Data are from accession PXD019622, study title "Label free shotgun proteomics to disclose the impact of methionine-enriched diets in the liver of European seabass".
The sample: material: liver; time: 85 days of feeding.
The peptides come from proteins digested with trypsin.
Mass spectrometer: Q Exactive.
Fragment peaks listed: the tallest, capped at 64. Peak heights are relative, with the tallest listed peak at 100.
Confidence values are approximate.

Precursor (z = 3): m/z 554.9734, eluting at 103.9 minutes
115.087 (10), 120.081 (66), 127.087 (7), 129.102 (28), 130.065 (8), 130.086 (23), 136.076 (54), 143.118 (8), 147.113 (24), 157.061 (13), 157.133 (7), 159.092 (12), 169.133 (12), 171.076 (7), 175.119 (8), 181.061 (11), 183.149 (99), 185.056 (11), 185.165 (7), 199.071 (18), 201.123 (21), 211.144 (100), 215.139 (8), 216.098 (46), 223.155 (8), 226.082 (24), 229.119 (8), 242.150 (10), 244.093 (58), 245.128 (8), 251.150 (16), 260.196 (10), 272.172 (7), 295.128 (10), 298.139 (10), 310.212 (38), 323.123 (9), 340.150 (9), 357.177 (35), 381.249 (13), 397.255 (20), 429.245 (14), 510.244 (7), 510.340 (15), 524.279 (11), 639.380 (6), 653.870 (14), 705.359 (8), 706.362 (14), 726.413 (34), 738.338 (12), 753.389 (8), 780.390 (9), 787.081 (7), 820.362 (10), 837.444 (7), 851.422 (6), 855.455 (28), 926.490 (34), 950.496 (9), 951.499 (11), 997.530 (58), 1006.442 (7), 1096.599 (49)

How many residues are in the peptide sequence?
The peptide is 15 residues long.

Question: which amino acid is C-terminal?
That is lysine (K).

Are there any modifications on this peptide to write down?
Nope.

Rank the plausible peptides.
NELPIVAAESELHLK
Posterior probability: 99%

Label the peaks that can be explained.
147.113 -> y1 +K | 260.196 -> y2 +L | 397.255 -> y3 +H | 510.340 -> y4 +L | 639.380 -> y5 +E | 726.413 -> y6 +S | 855.455 -> y7 +E | 926.490 -> y8 +A | 997.530 -> y9 +A | 1096.599 -> y10 +V | 653.870 -> y12++ +PI | 244.093 -> b2 +NE | 357.177 -> b3 +L | 129.102 -> y1-H2O | 130.086 -> y1-NH3 | 837.444 -> y7-H2O | 226.082 -> b2-H2O | 340.150 -> b3-NH3 | 216.098 -> a2 | 242.150 -> internal VAA | 310.212 -> internal PIV | 381.249 -> internal PIVA